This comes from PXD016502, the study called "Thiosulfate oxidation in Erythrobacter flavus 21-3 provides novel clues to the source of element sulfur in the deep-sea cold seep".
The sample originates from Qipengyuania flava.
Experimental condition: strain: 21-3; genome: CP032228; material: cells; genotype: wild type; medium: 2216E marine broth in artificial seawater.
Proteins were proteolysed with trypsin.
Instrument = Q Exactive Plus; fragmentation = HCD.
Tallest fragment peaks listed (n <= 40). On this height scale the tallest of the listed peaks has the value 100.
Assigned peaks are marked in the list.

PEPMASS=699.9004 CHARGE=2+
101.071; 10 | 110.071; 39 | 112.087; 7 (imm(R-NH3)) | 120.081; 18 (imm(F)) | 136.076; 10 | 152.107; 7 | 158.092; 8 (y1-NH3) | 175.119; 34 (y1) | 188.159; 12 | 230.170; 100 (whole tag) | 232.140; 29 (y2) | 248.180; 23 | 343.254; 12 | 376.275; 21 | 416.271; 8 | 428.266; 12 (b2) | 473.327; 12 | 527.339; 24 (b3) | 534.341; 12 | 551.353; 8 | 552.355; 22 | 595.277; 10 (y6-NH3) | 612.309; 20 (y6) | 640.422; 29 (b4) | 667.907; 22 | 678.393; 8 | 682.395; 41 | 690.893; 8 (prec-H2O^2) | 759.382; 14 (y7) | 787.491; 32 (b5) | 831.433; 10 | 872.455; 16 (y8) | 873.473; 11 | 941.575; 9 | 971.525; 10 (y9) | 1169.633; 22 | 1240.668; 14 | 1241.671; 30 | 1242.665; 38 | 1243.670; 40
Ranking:
1) [TMT6plex]-PTVIFPGPEGR | 0.99
Modifications: a TMT 6/10/11-plex tag on the N-terminus
Monoisotopic mass: 1397.7870 Da
Intensity explained: 46%
Cleavages seen: 6 of 10
Protein match: Alpha/beta fold hydrolase (D0Y83_07465, A0A222EW65)
Residues: 2-12
Protein's organism: Qipengyuania flava
Precursor neutral mass: 1397.786 Da